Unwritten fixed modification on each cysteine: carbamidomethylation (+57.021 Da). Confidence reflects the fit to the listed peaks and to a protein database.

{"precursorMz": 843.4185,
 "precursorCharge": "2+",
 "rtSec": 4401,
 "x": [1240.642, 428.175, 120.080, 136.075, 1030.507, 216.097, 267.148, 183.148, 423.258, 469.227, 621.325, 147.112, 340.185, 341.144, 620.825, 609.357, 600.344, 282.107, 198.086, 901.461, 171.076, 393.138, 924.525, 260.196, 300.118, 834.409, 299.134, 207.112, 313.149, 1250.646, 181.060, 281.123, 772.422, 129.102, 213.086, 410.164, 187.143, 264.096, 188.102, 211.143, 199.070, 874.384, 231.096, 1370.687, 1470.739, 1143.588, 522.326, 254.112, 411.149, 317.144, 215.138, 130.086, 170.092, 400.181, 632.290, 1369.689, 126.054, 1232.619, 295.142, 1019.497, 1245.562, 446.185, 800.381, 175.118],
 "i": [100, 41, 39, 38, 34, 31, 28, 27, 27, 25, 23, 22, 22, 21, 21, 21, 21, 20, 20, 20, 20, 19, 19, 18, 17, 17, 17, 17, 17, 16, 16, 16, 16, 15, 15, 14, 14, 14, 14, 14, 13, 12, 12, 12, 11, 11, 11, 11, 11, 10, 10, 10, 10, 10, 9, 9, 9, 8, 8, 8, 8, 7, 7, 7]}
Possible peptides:
  QSTEPLEEYSVYLK	high
Calculated mass: 1684.8196 Da; Error: +1.7 ppm; Intensity explained: 64%; Bond coverage: 12 of 13; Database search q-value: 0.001; Source protein: Dolichyl-diphosphooligosaccharide--protein glycosyltransferase subunit WBP1 (WBP1, P33767); Location: 32-45; Measured neutral mass: 1684.822 Da; Residues whose order the peaks leave open: Q1-S2
Peak assignments:
* 129.102 = y1-H2O
* 130.086 = y1-NH3
* 136.075 = imm(Y)
* 147.112 = y1
* 183.148 = int PL-CO
* 188.102 = a2
* 198.086 = b2-H2O
* 199.070 = b2-NH3
* 211.143 = int PL
* 213.086 = int TE-H2O
* 216.097 = b2
* 231.096 = int TE
* 260.196 = y2
* 299.134 = b3-H2O
* 300.118 = b3-NH3
* 317.144 = b3
* 340.185 = int EPL
* 423.258 = y3
* 428.175 = b4-H2O
* 446.185 = b4
* 469.227 = int EPLE
* 522.326 = y4
* 609.357 = y5
* 620.825 = y10²⁺
* 621.325 = y10²⁺ iso1
* 632.290 = int PLEEY
* 772.422 = y6
* 834.409 = precursor-H2O²⁺
* 901.461 = y7
* 1030.507 = y8
* 1143.588 = y9
* 1240.642 = y10
* 1245.562 = b11-H2O
* 1369.689 = y11
* 1370.687 = y11 iso1
* 1470.739 = y12

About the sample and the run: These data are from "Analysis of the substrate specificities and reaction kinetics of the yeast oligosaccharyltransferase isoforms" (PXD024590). The sample was taken from Saccharomyces cerevisiae. Experimental condition: strain: BY4742 derivative; material: purified oligosaccharyltransferase complex; genotype: OST3 complex only (ost6 deletion, OST3 overexpression, OST4-1D4 tag); extract: tryptic peptides, EndoH deglycosylated. Proteolysis was carried out with trypsin. For these measurements the instrument was Q Exactive and fragmentation was done by HCD.